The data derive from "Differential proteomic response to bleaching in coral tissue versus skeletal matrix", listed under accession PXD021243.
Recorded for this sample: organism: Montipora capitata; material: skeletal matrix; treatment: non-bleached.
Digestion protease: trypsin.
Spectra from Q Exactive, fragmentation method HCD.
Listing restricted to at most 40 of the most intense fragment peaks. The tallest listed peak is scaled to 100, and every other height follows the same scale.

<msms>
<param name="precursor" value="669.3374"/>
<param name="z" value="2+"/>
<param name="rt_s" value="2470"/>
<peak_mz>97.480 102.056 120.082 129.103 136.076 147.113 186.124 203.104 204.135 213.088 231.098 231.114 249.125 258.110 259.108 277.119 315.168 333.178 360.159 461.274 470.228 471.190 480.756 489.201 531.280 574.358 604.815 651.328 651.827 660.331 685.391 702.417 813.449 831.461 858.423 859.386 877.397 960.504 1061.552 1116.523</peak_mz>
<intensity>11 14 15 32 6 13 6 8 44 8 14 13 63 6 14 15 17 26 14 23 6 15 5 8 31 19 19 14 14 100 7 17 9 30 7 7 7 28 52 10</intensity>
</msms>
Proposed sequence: EFTEEQLKEGK (99%)
Modifications: none | Precursor error: +6.9 ppm | Explained intensity: 89% | Bonds covered: 10 of 10 | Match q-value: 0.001 | Precursor neutral mass: 1336.660 Da | Order taken from the database: none
Fragment assignments: y1 +K at 147.11, y2 +G at 204.14, y3 +E at 333.18, y4 +K at 461.27, y5 +L at 574.36, y6 +Q at 702.42, y7 +E at 831.46, y8 +E at 960.50, y8++ at 480.76, y9 +T at 1061.55, y9++ at 531.28, y10++ +F at 604.82, b2 +EF at 277.12, b7 at 877.40, y1-H2O at 129.10, y2-H2O at 186.12, y3-H2O at 315.17, y6-NH3 at 685.39, y7-H2O at 813.45, b2-H2O at 259.11, b3-H2O at 360.16, b4-H2O at 489.20, b7-H2O at 859.39, b9-H2O at 1116.52, a1 at 102.06, a2 at 249.13, precursor-H2O++ at 660.33, internal TE-CO at 203.10, internal TE-H2O at 213.09, internal TE at 231.10, internal EQ at 258.11, Imm-F at 120.08